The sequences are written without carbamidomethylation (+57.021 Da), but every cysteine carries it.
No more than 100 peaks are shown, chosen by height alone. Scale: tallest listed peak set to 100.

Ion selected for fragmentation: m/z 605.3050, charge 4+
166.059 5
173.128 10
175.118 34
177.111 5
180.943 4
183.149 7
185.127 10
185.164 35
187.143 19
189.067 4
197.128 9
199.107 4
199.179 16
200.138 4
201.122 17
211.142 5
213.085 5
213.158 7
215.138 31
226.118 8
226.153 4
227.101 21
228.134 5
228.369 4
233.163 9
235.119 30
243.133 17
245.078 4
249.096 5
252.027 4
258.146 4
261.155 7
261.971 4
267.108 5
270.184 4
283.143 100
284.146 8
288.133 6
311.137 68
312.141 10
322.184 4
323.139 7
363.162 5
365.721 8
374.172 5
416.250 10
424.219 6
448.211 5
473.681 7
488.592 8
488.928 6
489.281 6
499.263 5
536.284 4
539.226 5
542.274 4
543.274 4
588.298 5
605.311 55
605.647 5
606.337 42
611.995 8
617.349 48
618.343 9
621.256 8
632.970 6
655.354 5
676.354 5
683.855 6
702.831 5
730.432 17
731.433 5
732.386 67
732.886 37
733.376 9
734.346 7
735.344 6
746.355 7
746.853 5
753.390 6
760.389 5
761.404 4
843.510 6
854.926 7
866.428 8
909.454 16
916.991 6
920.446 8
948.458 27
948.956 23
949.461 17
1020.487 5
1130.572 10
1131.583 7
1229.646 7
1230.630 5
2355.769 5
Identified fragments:
175.118 y1
185.164 internal IV-CO
189.067 internal GM
213.085 internal DP
213.158 internal IV
235.119 internal PH
283.143 a2
284.146 a2 isotope
311.137 b2
312.141 b2 isotope
365.721 y6++
424.219 b3
488.592 y13+++
488.928 y13+++ isotope
489.281 y3
617.349 y5
621.256 internal PHVGDD
683.855 y12++
730.432 y6
731.433 y6 isotope
732.386 y13++
732.886 y13++ isotope
843.510 y7
948.458 y17++
948.956 y17++ isotope
949.461 y17++ 2nd isotope
1130.572 y10
1131.583 y10 isotope
1229.646 y11
Possible sequences:
#1 YFIVGMEDPHVGDDIIGAWKR (99%)
Explained intensity: 52%
Bonds covered: 12 of 20
Protein: AB hydrolase-1 domain-containing protein (TRIADDRAFT_55453, B3RUY0)
Protein positions: 78-98
Order not shown by the fragments: Y1-F2, G5-D8, G12-D14, G17-A18, W19-K20

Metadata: Sampled organism(s): Trichoplax sp. H2. The sample: material: whole animals. The digestion used trypsin. These are HCD spectra acquired on Q Exactive.